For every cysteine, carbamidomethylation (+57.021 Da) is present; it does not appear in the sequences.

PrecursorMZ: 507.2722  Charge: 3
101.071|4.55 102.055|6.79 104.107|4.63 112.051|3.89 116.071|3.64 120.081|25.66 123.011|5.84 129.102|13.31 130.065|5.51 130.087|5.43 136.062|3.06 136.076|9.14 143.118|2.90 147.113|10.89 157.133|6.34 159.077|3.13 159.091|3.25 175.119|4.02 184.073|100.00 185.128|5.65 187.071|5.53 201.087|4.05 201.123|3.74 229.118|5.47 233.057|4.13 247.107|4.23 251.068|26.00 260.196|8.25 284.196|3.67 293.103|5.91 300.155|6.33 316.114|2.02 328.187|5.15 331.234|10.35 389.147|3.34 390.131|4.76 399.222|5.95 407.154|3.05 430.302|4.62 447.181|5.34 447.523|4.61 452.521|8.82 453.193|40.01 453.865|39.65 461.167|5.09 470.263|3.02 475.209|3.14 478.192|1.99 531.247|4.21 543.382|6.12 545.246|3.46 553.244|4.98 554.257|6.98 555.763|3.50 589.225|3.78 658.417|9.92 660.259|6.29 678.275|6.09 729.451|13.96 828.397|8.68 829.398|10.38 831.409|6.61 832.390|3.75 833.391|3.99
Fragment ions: 101.071 -> a1, 102.055 -> imm. E, 129.102 -> y1-H2O, 130.087 -> y1-NH3, 136.076 -> imm. Y, 147.113 -> y1, 260.196 -> y2, 284.196 -> internal LVA, 300.155 -> internal LAD, 316.114 -> internal DAE, 328.187 -> internal DLV, 331.234 -> y3, 389.147 -> b3-H2O, 390.131 -> b3-NH3, 399.222 -> internal ADLV, 407.154 -> b3, 430.302 -> y4, 461.167 -> b4-NH3, 478.192 -> b4, 543.382 -> y5, 589.225 -> b5-H2O, 658.417 -> y6, 660.259 -> b6-H2O, 678.275 -> b6, 729.451 -> y7
Best hit: QYDAEALADLVALK
Confidence: 99%
Intensity explained: 29%
Bond coverage: 10 of 13
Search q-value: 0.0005
Taxon: Chlorella vulgaris
Stretches of unproven order: Q1-D3, E5-A6

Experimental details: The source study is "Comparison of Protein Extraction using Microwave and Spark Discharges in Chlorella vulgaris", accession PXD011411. Source organism: Chlorella vulgaris. Pellets bead-homogenised in TRIS/NaCl/TCEP buffer with CHAPS rinse; acetone precipitation, TCEP reduction, iodoacetamide alkylation, trypsin digestion, C18 stage-tip desalting; nano-LC reversed-phase C18 245 min gradient on Q Exactive, DDA Top10 HCD, label-free. Experimental condition: material: whole cells; treatment: spark discharge; extract: pellet; time: directly processed. The sample was digested using trypsin. Mass spectrometer: Q Exactive. Fragmentation method: HCD.